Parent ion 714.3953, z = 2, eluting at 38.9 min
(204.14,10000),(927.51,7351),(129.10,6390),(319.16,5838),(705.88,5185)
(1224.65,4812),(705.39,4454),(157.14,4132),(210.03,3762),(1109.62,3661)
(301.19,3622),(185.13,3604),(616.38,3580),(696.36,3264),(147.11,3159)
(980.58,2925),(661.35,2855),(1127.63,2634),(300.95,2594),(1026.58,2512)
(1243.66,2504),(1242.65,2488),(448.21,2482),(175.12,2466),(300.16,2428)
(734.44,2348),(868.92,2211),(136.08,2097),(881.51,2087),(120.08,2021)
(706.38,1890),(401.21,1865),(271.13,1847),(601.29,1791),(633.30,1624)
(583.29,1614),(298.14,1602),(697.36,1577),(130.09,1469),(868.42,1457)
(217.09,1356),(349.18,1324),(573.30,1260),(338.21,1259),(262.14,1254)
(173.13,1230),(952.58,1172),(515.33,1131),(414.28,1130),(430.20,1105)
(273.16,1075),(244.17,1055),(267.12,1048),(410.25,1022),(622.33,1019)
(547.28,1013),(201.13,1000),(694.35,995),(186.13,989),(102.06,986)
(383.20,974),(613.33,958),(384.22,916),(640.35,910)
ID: NPRPAVVFVEN(deam)GK (0.99)
Molecular formula: C64H102N18O19
Mass error: +13.4 ppm
Intensity explained: 41%
Observed mass: 1426.776 Da
Residues the ladder does not order: N1-V7
Fragment ions: 102.06 -> E immonium | 120.08 -> F immonium | 129.10 -> y1-18 | 130.09 -> y1-17 | 147.11 -> y1 | 186.13 -> y2-18 | 204.14 -> y2 | 319.16 -> y3 | 430.20 -> y4-18 | 448.21 -> y4 | 547.28 -> y5 | 694.35 -> y6 | 705.39 -> precursor-18^2+ | 705.88 -> precursor-17^2+ | 734.44 -> b7 | 881.51 -> b8 | 952.58 -> a9 | 980.58 -> b9 | 1109.62 -> b10 | 1224.65 -> b11

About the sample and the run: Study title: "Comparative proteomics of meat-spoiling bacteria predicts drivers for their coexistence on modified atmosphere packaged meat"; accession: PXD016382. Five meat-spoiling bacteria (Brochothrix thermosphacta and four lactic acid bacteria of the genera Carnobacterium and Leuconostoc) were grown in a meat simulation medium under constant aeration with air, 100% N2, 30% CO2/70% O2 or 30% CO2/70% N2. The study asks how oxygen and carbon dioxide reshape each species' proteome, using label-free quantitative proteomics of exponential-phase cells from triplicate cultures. Sample conditions: material: bacterial cells; medium: meat simulation medium; time: exponential growth phase. The sample was digested using trypsin. Precursors were fragmented using HCD; instrument: Q Exactive HF-X.